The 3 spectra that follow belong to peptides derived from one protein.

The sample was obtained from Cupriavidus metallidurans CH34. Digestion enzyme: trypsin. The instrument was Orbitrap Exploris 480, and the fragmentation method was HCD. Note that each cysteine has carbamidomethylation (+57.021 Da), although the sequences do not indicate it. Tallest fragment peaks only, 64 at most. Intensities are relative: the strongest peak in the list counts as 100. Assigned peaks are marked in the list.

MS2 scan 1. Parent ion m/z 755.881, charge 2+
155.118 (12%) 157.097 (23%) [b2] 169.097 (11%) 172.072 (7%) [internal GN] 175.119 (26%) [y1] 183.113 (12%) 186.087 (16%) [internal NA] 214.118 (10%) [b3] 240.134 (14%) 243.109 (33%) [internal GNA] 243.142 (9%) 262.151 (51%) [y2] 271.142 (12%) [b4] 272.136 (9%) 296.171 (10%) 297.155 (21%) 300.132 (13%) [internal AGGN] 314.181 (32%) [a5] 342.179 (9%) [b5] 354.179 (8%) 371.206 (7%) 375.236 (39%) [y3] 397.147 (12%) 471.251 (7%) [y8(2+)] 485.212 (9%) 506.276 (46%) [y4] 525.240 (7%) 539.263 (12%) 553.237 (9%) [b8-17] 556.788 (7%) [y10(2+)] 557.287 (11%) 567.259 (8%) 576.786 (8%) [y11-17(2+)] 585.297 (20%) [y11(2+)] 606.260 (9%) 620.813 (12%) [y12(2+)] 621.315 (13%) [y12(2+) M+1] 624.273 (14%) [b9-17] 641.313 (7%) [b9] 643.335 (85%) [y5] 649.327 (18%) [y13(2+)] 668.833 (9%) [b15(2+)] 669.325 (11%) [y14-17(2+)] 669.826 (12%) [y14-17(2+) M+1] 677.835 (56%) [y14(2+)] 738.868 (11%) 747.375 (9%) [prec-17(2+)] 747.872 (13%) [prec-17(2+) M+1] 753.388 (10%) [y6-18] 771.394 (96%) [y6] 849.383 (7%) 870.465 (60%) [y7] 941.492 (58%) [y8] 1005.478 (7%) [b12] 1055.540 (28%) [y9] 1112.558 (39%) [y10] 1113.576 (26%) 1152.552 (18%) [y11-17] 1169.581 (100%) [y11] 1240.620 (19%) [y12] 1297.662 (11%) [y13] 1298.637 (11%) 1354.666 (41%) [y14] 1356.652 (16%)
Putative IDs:
#1 GVGGAGGNAVQHMISR	near certain, 99%

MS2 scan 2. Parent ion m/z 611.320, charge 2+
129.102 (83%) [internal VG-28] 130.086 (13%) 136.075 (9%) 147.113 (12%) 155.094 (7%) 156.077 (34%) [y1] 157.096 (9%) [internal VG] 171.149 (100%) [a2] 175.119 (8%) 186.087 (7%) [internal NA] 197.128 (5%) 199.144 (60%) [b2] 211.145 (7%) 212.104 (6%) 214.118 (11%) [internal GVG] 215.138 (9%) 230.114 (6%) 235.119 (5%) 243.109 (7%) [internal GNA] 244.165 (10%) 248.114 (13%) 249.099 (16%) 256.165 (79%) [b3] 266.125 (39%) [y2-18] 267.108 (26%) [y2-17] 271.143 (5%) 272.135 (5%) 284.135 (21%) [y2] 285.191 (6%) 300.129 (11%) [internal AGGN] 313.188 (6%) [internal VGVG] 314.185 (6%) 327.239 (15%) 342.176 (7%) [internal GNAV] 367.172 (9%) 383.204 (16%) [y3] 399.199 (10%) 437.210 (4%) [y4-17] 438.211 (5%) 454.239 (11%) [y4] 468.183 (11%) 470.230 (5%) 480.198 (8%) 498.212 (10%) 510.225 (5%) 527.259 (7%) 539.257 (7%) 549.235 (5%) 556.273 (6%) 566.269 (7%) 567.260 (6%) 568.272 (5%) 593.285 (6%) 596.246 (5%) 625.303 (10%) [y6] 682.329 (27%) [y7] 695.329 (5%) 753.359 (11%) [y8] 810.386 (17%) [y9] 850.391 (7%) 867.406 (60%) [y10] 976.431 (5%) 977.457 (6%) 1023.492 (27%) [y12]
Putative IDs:
#1 VVGVGGAGGNAVQH	near certain, 99%

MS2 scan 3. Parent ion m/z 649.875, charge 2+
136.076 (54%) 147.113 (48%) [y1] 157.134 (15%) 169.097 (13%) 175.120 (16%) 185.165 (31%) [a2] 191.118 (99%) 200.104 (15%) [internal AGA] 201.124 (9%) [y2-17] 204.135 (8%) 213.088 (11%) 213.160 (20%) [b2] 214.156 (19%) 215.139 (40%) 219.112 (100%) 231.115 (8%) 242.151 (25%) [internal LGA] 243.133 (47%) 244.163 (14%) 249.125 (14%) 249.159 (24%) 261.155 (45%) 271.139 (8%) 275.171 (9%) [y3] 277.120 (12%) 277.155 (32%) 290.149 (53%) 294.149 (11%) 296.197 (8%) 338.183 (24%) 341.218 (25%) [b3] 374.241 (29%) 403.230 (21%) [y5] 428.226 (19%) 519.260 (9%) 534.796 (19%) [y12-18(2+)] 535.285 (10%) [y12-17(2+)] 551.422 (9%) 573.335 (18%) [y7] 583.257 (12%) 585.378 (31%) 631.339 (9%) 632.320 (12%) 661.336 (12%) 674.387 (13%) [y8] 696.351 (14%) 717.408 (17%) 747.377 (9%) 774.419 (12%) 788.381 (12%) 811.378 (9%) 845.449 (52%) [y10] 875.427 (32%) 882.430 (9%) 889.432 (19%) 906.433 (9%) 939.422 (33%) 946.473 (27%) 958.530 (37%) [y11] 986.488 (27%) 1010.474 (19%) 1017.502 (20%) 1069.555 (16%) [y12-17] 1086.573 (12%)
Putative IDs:
#1 VLQLGNTGLGAGAK	near certain, 99%

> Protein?
Cell division protein FtsZ (ftsZ, Q1LIN1).

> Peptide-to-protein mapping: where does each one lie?
VVGVGGAGGNAVQH (18-31), GVGGAGGNAVQHMISR (20-35), VLQLGNTGLGAGAK (60-73).

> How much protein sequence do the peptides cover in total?
Of 396 residues, they cover 32 (8%).